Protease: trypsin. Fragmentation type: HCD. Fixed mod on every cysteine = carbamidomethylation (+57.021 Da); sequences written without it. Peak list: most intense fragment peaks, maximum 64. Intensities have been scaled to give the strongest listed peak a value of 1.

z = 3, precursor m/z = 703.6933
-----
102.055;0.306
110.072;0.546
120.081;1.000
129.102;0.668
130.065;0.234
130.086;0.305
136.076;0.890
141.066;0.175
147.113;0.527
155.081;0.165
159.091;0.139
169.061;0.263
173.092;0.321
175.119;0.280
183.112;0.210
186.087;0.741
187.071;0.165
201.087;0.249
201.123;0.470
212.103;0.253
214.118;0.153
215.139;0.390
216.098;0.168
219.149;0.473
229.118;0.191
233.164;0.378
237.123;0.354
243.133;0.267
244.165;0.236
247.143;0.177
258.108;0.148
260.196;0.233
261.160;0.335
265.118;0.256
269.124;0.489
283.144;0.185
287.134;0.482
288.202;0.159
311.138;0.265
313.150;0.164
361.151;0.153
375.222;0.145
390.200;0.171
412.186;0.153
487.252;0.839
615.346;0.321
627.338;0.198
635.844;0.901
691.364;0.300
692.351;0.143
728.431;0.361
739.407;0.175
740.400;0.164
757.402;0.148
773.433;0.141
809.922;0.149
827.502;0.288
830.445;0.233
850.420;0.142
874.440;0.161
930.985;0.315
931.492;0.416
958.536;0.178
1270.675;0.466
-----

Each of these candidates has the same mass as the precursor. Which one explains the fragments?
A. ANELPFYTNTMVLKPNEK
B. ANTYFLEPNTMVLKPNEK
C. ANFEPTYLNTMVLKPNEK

Best fit: B
Count the b and y ions that match: 8 for A, 12 for B and 8 for C.

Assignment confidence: high
Assignments: 102.055 (immonium E); 120.081 (immonium F); 129.102 (y1-18); 130.086 (y1-17); 136.076 (immonium Y); 147.113 (y1); 169.061 (b2-17); 186.087 (b2); 212.103 (PN internal); 215.139 (LE-28 internal); 216.098 (NT internal); 233.164 (FL-28 internal); 237.123 (TY-28 internal); 243.133 (LE internal); 261.160 (FL internal); 265.118 (TY internal); 269.124 (b3-18); 283.144 (YF-28 internal); 287.134 (b3); 311.138 (YF internal); 313.150 (PNT internal); 390.200 (y3); 412.186 (TYF internal); 487.252 (y4); 615.346 (y5); 627.338 (y11-17^2); 635.844 (y11^2); 691.364 (y12-18^2); 728.431 (y6); 827.502 (y7); 830.445 (y14^2); 958.536 (y8); 1270.675 (y11)